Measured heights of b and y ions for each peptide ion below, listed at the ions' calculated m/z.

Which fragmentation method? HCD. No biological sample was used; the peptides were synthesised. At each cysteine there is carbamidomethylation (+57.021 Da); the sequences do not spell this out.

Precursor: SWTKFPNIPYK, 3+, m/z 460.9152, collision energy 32
'147.113' '169' <y1>
'204.118' '48' <y3^2>
'252.134' '3' <b4^2>
'260.660' '6' <y4^2>
'274.119' '300' <b2>
'310.176' '189' <y2>
'366.208' '64' <y6^2>
'374.195' '12' <b6^2>
'375.166' '24' <b3>
'407.229' '999' <y3>
'431.216' '7' <b7^2>
'439.742' '28' <y7^2>
'503.261' '40' <b4>
'503.790' '68' <y8^2>
'520.313' '98' <y4>
'554.313' '84' <y9^2>
'634.356' '68' <y5>
'647.353' '16' <y10^2>
'650.330' '94' <b5>
'731.409' '652' <y6>
'747.382' '6' <b6>
'861.425' '83' <b7>
'878.477' '481' <y7>
'974.509' '6' <b8>
'1006.572' '21' <y8>
'1107.620' '8' <y9>

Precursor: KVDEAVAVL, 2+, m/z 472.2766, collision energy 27
'132.102' '385' <y1>
'228.171' '4' <b2>
'231.170' '144' <y2>
'272.142' '3' <b5^2>
'302.207' '10' <y3>
'321.676' '41' <b6^2>
'343.198' '21' <b3>
'357.195' '46' <b7^2>
'401.276' '2' <y4>
'472.240' '22' <b4>
'472.313' '13' <y5>
'543.277' '122' <b5>
'642.346' '357' <b6>
'713.383' '999' <b7>
'812.451' '321' <b8>

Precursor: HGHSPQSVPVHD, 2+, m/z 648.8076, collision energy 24
'195.088' '567' <b2>
'271.104' '648' <y2>
'419.179' '313' <b4>
'467.225' '999' <y4>
'580.278' '338' <y11^2>
'582.289' '621' <b11^2>
'830.390' '898' <b8>
'878.437' '380' <y8>
'1026.512' '524' <b10>
'1102.528' '290' <y10>

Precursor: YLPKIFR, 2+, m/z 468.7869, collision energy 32
'175.119' '57' <y1>
'277.155' '80' <b2>
'282.187' '40' <y4^2>
'322.187' '54' <y2>
'330.713' '999' <y5^2>
'387.255' '66' <y6^2>
'435.271' '268' <y3>
'563.366' '185' <y4>
'615.386' '2' <b5>
'660.419' '950' <y5>
'773.503' '14' <y6>

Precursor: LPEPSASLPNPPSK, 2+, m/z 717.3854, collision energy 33
'147.113' '29' <y1>
'211.144' '450' <b2>
'234.145' '32' <y2>
'331.198' '138' <y3>
'340.187' '412' <b3>
'428.250' '999' <y4>
'437.239' '11' <b4>
'455.753' '7' <y9^2>
'524.271' '15' <b5>
'542.293' '42' <y5>
'547.796' '745' <y11^2>
'595.309' '38' <b6>
'612.317' '17' <y12^2>
'639.346' '818' <y6>
'660.843' '153' <y13^2>
'682.341' '51' <b7>
'752.430' '129' <y7>
'795.425' '72' <b8>
'839.462' '231' <y8>
'910.499' '174' <y9>
'997.531' '203' <y10>
'1006.520' '117' <b10>
'1094.584' '952' <y11>
'1103.573' '7' <b11>
'1223.627' '185' <y12>
'1320.679' '27' <y13>

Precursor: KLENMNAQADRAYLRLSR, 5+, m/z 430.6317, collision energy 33
'175.119' '645' <y1>
'242.186' '103' <b2>
'262.151' '107' <y2>
'322.714' '28' <y5^2>
'345.545' '337' <y8^3>
'371.229' '113' <b3>
'375.235' '149' <y3>
'383.888' '68' <y9^3>
'404.245' '65' <y6^2>
'407.567' '773' <y10^3>
'439.764' '107' <y7^2>
'450.253' '460' <y11^3>
'473.932' '999' <y12^3>
'485.272' '216' <b4>
'511.946' '810' <y13^3>
'517.815' '28' <y8^2>
'555.627' '31' <y14^3>
'575.328' '49' <y9^2>
'610.847' '31' <y10^2>
'616.312' '84' <b5>

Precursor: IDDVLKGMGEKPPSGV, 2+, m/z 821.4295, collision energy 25
'229.118' '23' <b2>
'344.145' '238' <b3>
'359.193' '85' <y4>
'443.214' '464' <b4>
'456.245' '999' <y5>
'543.784' '185' <y11^2>
'556.298' '222' <b5>
'584.340' '125' <y6>
'600.326' '122' <y12^2>
'642.337' '36' <b12^2>
'649.860' '122' <y13^2>
'684.393' '61' <b6>
'690.863' '20' <b13^2>
'707.374' '268' <y14^2>
'713.383' '40' <y7>
'734.379' '68' <b14^2>
'741.414' '101' <b7>
'762.890' '39' <b15^2>
'764.887' '71' <y15^2>
'770.404' '247' <y8>
'872.455' '170' <b8>
'901.445' '106' <y9>
'929.476' '35' <b9>
'958.466' '662' <y10>
'1058.519' '91' <b10>
'1086.561' '281' <y11>
'1186.614' '315' <b11>
'1199.645' '110' <y12>
'1283.666' '39' <b12>